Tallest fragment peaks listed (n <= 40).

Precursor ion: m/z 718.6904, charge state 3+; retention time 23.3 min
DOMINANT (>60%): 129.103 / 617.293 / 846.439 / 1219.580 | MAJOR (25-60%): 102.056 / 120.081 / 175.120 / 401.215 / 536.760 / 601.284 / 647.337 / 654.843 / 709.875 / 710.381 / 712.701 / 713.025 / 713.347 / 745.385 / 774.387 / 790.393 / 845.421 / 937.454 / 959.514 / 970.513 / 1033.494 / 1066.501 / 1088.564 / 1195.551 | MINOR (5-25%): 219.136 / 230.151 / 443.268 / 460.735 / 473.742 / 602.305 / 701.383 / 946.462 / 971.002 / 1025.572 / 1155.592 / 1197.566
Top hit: RQMSVSTFEEITKSEPER
Confidence in the match: 0.99
Modified residues: none; Elemental formula: C90H148N26O33S; Calculated monoisotopic mass: 2153.0423 Da; Cleavages seen: 10 of 17; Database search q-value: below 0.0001; Protein's organism: Acididesulfobacillus acetoxydans; Stretches of unproven order: R1-V5, S6-T7, S14-E15, P16-E17
Assignments: 102.056 (imm. E) | 120.081 (imm. F) | 175.120 (y1) | 230.151 (internal TK) | 401.215 (y3) | 602.305 (b5) | 617.293 (y5) | 713.025 (parent-NH3+++) | 745.385 (y6) | 790.393 (b7) | 846.439 (y7) | 937.454 (b8) | 959.514 (y8) | 1066.501 (b9) | 1088.564 (y9) | 1195.551 (b10)

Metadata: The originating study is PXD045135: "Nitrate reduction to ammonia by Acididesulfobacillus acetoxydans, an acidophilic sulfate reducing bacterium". Sample origin: Acididesulfobacillus acetoxydans. Sample conditions: strain: DSM 29876; material: cells; medium: anoxic basal medium with glycerol and yeast extract; time: mid-exponential phase; treatment: sulfate as electron acceptor (20 mM sulfate). Digest: trypsin. The mass spectrometer used was Orbitrap Exploris 480, with HCD as the fragmentation method.